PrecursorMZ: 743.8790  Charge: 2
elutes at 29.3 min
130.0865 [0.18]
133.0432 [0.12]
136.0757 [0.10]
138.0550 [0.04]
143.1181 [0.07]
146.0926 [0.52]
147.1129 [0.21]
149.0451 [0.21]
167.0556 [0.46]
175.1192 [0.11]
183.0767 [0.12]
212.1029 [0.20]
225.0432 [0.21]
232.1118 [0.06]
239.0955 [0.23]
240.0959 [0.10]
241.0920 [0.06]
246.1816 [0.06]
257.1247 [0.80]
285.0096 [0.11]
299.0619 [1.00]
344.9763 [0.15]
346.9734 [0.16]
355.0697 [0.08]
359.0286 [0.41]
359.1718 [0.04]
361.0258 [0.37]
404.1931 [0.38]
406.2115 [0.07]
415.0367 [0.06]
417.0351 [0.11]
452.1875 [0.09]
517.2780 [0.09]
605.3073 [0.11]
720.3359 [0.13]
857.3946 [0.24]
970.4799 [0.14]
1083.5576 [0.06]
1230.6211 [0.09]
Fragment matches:
147.1129,y1 +K
246.1816,y2 +V
406.2115,y3 +C[Carbamidomethyl]
605.3073,y5 +QA
720.3359,y6 +D
857.3946,y7 +H
970.4799,y8 +L
1083.5576,y9 +I
1230.6211,y10 +F
257.1247,b2 +[Carbamidomethyl]-AQ
404.1931,b3 +F
517.2780,b4 +I
130.0865,y1-NH3
240.0959,b2-NH3
452.1875,int(HDQA)
133.0432,immonium C(cam)
Candidate: [Carbamidomethyl]-AQFILHDQAC[Carbamidomethyl]VK
Confidence: 70%
Other contenders: nothing close

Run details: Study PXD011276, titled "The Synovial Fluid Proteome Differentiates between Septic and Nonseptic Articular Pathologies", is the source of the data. Derived from Equus caballus. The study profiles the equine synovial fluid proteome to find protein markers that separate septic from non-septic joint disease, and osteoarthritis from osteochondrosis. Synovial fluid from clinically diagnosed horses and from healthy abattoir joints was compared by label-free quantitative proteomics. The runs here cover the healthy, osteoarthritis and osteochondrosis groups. The sample: material: synovial fluid; health: osteochondrosis; extract: ProteoMiner low-abundance protein enrichment, on-bead tryptic digest. The protease here was trypsin. Instrument: Q Exactive.